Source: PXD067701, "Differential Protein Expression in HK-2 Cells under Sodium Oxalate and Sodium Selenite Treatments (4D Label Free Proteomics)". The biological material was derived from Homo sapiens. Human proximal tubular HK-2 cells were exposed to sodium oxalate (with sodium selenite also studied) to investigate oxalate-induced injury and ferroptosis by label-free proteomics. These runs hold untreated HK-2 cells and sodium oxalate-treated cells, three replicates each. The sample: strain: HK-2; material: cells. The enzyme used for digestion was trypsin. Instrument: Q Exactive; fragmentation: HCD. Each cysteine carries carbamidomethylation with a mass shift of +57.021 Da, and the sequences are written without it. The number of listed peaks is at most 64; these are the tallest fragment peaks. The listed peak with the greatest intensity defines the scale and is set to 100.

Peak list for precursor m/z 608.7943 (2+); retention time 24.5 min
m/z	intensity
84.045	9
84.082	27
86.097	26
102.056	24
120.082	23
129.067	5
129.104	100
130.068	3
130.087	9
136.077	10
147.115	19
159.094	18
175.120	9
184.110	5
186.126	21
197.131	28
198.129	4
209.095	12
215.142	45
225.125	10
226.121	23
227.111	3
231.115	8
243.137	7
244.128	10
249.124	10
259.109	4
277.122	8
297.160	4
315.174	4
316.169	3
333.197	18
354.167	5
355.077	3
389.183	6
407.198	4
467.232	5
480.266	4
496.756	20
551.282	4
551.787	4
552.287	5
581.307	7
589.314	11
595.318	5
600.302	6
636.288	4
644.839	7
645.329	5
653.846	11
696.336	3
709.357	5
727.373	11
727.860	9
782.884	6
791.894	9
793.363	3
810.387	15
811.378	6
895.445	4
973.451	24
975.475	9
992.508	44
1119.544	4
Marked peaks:
- y1 +K, 147.115
- y2 +W, 333.197
- y3 +F, 480.266
- y4 +T, 581.307
- y5 +D, 696.336
- y6 +N, 810.387
- y7 +Y, 973.451
- y8 2+ +K, 551.282
- b2 +DK, 244.128
- b3 +Y, 407.198
- y1-H2O, 129.104
- y1-NH3, 130.087
- y2-NH3, 316.169
- y6-NH3, 793.363
- b2-H2O, 226.121
- b3-H2O, 389.183
- K-NH3 immonium, 84.082
- F immonium, 120.082
- Y immonium, 136.077
- W immonium, 159.094
- y8 2+ isotope, 551.787
- y8 2+ 2nd isotope, 552.287
Proposed peptide: DKYNDTFWK 99%
Modified residues: none
Formula: C57H77N13O17
Theoretical neutral mass: 1215.5560 Da
Mass error: +14.8 ppm
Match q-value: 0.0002
Protein: Endoplasmin (HSP90B1, P14625)
Position in protein: 478-486
Precursor neutral mass: 1215.574 Da
Peptide ends: one end was not made by the enzyme